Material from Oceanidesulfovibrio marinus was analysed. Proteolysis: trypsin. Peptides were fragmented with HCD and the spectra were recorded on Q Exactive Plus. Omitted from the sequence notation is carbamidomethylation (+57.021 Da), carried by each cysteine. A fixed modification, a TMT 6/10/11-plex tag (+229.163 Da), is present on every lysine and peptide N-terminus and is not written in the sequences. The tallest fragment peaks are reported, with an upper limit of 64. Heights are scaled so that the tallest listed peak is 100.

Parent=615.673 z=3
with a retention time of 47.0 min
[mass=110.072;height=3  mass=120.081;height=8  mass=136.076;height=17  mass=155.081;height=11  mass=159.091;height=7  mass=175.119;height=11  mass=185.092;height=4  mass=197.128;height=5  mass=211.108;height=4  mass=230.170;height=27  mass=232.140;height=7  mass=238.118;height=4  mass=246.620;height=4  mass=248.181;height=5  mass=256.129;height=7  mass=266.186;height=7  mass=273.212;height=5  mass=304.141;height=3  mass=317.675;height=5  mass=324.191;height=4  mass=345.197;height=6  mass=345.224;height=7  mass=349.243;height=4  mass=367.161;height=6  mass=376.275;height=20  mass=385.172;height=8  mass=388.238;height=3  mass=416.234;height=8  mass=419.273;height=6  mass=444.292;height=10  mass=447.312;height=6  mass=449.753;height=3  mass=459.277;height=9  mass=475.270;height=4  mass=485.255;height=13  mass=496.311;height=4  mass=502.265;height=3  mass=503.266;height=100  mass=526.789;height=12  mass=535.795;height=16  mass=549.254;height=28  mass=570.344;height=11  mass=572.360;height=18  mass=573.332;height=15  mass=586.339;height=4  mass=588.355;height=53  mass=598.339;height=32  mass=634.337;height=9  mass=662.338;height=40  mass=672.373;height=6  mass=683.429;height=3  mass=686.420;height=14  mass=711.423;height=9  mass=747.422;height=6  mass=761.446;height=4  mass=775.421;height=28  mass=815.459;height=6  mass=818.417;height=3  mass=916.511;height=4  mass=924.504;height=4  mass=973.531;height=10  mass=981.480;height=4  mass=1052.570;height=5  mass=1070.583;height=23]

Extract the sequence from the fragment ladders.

The precursor, m/z 615.673 with charge state 3+, has neutral mass 1843.997 Da.

y ions in order from the C-terminus, measured from water plus a proton (19.018):
y1 175.119: +156.101 = R
y2 232.140: +57.021 = G
y3 345.224: +113.084 = L/I
y4 444.292: +99.068 = V
y5 573.332: +129.040 = E
y6 686.420: +113.088 = L/I
y7 815.459: +129.039 = E
y8 916.511: +101.052 = T
y9 973.531: +57.020 = G
y10 1070.583: +97.052 = P
Intact peptide (MH+) less the final y ion: 774.42 = residues not identified by this step

b series, N-terminal end first, starting from the mass of a proton (1.007):
b1 345.197: +344.190 = D with the terminal +229.16
b3 549.254: +204.057 = a gap that fits G + M(+15.99) (order open)
b4 662.338: +113.084 = L/I
b5 775.421: +113.083 = L/I

Partial sequence: D[204.057 Da]LLPGTELEVLGR. I and L are not distinguished.

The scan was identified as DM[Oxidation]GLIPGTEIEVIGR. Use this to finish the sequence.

204.057: M[Oxidation]G, 204.057 by calculation
Whole peptide: calculated 1843.992 Da, measured 1843.997.

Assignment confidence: secure, 99%
Fragment ions: 175.119 = y1 +R | 232.140 = y2 +G | 345.224 = y3 +I | 444.292 = y4 +V | 573.332 = y5 +E | 686.420 = y6 +I | 815.459 = y7 +E | 916.511 = y8 +T | 973.531 = y9 +G | 1070.583 = y10 +P | 535.795 = y10^2 | 345.197 = b1 +D | 549.254 = b3 +M[Oxidation]G | 662.338 = b4 +L | 775.421 = b5 +I | 449.753 = y8-H2O^2 | 1052.570 = y10-H2O | 526.789 = y10-H2O^2 | 485.255 = b3-CH4SO | 598.339 = b4-CH4SO | 711.423 = b5-CH4SO | 747.422 = a5 | 238.118 = internal PGT-H2O | 256.129 = internal PGT | 385.172 = internal PGTE | 230.170 = whole tag